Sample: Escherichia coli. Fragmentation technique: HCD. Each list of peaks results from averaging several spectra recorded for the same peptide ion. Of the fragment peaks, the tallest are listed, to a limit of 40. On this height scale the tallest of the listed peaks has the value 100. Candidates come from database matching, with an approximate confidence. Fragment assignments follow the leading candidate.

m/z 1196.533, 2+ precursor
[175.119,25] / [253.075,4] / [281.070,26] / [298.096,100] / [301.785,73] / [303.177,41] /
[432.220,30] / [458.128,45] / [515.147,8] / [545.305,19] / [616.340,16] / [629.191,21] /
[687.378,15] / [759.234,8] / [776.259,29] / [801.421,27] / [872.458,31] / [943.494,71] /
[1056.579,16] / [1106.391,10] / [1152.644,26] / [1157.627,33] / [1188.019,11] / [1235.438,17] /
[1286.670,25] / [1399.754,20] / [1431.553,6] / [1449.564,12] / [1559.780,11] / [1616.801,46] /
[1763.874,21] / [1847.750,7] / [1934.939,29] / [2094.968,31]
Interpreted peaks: 175.119 = y1+ | 298.096 = b2+ | 303.177 = y2+ | 432.220 = y3+ | 458.128 = b3+ | 515.147 = b4+ | 545.305 = y4+ | 616.340 = y5+ | 629.191 = b5+ | 687.378 = y6+ | 759.234 = b6-NH3+ | 776.259 = b6+ | 801.421 = y7+ | 872.458 = y8+ | 943.494 = y9+ | 1056.579 = y10+ | 1106.391 = b9+ | 1157.627 = y11+ | 1188.019 = p-NH3++ | 1235.438 = b10+ | 1286.670 = y12+ | 1399.754 = y13+ | 1431.553 = b12-H2O+ | 1449.564 = b12+ | 1559.780 = y14+ | 1616.801 = y15+ | 1763.874 = y16+ | 1847.750 = b17+ | 1934.939 = y18+ | 2094.968 = y19+
Suggested sequence: C(cam)HC(cam)GNFGC(cam)LETIAANAAIEQR
Confidence: very high
Modified residues: carbamidomethylation on C1, carbamidomethylation on C3 and carbamidomethylation on C8; Formula: C97H154N32O33S3; Monoisotopic mass: 2391.0518 Da; Bond coverage: 19 of 20